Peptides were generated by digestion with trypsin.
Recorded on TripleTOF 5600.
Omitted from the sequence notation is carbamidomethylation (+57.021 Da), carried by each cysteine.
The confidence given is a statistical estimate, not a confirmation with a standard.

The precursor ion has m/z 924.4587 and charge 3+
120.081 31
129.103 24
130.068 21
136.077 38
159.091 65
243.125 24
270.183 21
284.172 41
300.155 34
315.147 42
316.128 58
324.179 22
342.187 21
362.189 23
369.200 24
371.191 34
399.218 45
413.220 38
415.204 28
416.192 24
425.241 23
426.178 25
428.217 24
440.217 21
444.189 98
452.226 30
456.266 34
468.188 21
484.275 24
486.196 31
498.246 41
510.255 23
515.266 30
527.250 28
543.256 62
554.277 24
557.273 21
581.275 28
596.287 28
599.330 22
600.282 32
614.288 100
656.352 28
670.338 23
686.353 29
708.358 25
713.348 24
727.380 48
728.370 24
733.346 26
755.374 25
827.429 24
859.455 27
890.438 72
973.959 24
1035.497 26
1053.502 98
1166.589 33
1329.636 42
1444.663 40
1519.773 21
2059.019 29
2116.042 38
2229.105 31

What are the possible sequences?
GAWEVIGIEALTSDYLYYISNEHK
Certainty: 99%

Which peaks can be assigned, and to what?
129.103 -> y1-H2O | 136.077 -> imm. Y | 159.091 -> imm. W | 270.183 -> internal VIG | 284.172 -> y2 | 300.155 -> internal GIE | 315.147 -> b3 | 316.128 -> internal WE | 371.191 -> internal GIEA | 413.220 -> y3 | 416.192 -> a4 | 426.178 -> b4-H2O | 440.217 -> internal YLY | 444.189 -> b4 | 468.188 -> internal SNEH | 515.266 -> a5 | 527.250 -> y4 | 543.256 -> b5 | 596.287 -> y5-H2O | 614.288 -> y5 | 656.352 -> b6 | 713.348 -> b7 | 727.380 -> y6 | 890.438 -> y7 | 1035.497 -> y8-H2O | 1053.502 -> y8 | 1166.589 -> y9 | 1329.636 -> y10 | 1444.663 -> y11 | 2059.019 -> y17 | 2116.042 -> y18 | 2229.105 -> y19

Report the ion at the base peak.
The peak at m/z 614.288 is assigned to y5, which represents the last 5 residues (SNEHK), charge 1+.